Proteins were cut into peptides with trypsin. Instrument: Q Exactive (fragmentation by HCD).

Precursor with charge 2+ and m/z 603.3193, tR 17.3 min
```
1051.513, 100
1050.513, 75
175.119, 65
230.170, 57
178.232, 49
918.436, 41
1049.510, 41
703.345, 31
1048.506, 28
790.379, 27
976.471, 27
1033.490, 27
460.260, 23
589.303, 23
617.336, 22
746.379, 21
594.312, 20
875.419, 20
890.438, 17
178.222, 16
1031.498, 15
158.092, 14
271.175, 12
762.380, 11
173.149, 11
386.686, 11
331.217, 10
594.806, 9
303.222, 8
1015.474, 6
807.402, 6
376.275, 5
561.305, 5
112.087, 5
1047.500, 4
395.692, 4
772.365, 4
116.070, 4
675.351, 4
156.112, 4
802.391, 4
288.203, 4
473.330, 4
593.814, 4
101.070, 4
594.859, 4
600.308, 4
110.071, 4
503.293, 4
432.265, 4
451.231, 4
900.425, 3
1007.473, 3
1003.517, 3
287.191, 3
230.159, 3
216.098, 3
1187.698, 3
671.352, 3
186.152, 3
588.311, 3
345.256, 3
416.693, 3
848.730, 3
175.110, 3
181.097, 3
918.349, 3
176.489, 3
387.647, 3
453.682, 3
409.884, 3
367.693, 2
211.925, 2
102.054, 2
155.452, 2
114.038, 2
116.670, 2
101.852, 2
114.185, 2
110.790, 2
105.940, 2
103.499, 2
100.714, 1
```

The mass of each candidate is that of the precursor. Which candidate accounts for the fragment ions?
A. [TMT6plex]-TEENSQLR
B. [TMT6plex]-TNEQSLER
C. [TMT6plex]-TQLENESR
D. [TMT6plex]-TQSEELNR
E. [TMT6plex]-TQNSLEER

Result: A, [TMT6plex]-TEENSQLR. The matched b and y ions number 12 for A, 3 for B, 3 for C, 4 for D and 3 for E.

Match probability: 0.99
Peak assignments: 175.119 = y1, 288.203 = y2, 503.293 = y4, 617.336 = y5, 746.379 = y6, 875.419 = y7, 331.217 = b1, 460.260 = b2, 589.303 = b3, 703.345 = b4, 790.379 = b5, 918.436 = b6, 158.092 = y1-NH3, 271.175 = y2-NH3, 600.308 = y5-NH3, 772.365 = b5-H2O, 900.425 = b6-H2O, 303.222 = a1, 432.265 = a2, 561.305 = a3, 675.351 = a4, 762.380 = a5, 890.438 = a6, 594.312 = precursor-H2O++, 594.806 = precursor-NH3++, 101.070 = imm. Q, 102.054 = imm. E, 112.087 = imm. R-NH3, 230.170 = tag ion